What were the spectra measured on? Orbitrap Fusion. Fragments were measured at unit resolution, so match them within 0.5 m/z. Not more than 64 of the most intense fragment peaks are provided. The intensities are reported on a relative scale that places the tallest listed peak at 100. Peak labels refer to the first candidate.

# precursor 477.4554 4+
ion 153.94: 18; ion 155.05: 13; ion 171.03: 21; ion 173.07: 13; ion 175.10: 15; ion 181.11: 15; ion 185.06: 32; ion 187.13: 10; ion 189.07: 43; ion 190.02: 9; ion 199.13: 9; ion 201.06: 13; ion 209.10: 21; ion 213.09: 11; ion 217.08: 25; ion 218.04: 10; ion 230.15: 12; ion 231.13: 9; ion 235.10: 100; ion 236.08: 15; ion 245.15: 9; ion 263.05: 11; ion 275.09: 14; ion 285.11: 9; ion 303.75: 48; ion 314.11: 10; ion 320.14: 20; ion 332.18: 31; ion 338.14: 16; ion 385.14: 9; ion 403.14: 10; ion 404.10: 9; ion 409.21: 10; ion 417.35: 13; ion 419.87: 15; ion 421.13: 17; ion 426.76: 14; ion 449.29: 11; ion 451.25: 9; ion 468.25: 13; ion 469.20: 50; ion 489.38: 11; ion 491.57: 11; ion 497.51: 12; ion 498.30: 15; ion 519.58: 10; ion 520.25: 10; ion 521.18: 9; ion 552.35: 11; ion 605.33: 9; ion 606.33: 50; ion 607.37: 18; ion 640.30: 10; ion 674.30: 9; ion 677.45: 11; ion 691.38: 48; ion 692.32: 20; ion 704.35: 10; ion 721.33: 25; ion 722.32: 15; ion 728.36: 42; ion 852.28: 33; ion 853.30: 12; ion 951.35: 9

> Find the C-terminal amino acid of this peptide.
R, arginine.

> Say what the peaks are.
y1 (185.06); y2 (332.18); y3 (469.20); y3++ (235.10); y4 (606.33); y4++ (303.75); y5 (721.33); y6 (852.28); y7 (951.35); y11++ (677.45); b2 (217.08); y3-H2O (451.25); y5-NH3 (704.35); a2 (189.07); y4 iso1 (607.37); y5 iso1 (722.32); y6 iso1 (853.30)

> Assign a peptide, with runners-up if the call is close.
  SEEAHAEDSVMDHHFR[Label:13C(6)15N(4)] (firm, 99%)

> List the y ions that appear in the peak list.
y1, y2, y3, y4, y5, y6, y7 and y11.